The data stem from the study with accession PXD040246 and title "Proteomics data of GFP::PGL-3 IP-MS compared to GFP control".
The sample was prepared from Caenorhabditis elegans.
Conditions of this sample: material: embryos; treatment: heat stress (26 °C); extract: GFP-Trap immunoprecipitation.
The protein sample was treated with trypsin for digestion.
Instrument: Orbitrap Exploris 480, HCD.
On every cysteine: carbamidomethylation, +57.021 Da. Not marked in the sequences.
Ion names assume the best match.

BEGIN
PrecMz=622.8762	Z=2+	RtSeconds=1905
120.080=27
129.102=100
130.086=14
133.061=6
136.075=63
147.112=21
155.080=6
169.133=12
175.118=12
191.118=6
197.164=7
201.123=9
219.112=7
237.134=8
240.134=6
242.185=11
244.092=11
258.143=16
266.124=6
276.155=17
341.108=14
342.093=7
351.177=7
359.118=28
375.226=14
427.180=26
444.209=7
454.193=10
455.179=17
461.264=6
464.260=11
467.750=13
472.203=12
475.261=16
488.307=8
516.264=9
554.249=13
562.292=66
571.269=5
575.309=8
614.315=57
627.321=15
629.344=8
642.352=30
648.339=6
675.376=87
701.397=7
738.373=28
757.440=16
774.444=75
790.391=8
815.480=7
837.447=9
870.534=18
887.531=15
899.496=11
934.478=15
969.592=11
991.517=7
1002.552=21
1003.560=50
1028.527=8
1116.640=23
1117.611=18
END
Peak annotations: 147.112 [y1 +K], 276.155 [y2 +E], 375.226 [y3 +V], 488.307 [y4 +I], 815.480 [y7 +DVI], 1003.560 [y9 +ST], 1116.640 [y10 +L], 242.185 [b2 +KL], 757.440 [b7], 870.534 [b8 +I], 969.592 [b9 +V], 129.102 [y1-H2O], 130.086 [y1-NH3], 258.143 [y2-H2O], 899.496 [y8-NH3], 627.321 [b6-NH3]
Shortlist:
1) KLSTDVIIVEK (99%)
PTMs: none | Theoretical neutral mass: 1243.7388 Da | Precursor mass error: -0.7 ppm | Intensity explained: 29% | Bond coverage: 7 of 10 | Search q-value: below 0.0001 | Source protein: Glycolipid transfer protein domain-containing protein (tag-296, A0A3P6NP42) | Location: 20-30 | Precursor neutral mass: 1243.738 Da